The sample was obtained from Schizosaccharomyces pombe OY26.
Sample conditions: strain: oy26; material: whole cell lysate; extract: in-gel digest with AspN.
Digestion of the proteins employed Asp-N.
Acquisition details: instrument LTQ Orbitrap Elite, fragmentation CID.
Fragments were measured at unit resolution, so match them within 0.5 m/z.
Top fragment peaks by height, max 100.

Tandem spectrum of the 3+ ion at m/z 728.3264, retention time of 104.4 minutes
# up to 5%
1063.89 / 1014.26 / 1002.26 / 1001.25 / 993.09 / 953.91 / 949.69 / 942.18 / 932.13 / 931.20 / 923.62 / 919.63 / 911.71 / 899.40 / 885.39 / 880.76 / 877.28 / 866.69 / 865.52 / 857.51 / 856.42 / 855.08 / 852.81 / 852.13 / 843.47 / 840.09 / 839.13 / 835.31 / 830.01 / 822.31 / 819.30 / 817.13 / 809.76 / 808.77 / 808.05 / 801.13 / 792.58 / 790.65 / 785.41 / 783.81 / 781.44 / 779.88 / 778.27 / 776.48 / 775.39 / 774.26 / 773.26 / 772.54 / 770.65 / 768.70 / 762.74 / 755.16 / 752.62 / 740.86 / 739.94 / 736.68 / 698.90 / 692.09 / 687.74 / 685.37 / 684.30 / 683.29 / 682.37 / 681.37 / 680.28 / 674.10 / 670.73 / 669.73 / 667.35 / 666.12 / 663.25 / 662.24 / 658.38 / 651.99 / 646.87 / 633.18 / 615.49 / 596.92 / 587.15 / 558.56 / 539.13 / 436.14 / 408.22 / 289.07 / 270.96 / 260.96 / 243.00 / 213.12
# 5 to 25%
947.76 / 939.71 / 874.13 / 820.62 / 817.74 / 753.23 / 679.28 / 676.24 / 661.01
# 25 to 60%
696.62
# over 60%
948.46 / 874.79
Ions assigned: 289.07 b2, 436.14 b3, 661.01 y10^2+, 679.28 b5, 696.62 y11^2+, 753.23 y12^2+, 775.39 b6-NH3, 776.48 b6-NH3 isotope, 817.74 y13^2+, 874.79 y14^2+, 939.71 y15-NH3^2+, 947.76 y15^2+, 948.46 y7
Likeliest peptide: (+26)-DM(ox)FNEIAEDKENFKTFY
Probability: 85%
Calculated monoisotopic mass: 2181.9565 Da | Precursor mass error: +0.4 ppm | Bond coverage: 7 of 16 | Protein: Heat shock protein 90 homolog (swo1, P41887) | Protein's organism: Schizosaccharomyces pombe | Order taken from the database: D1-M2, E8-K10, E11-Y17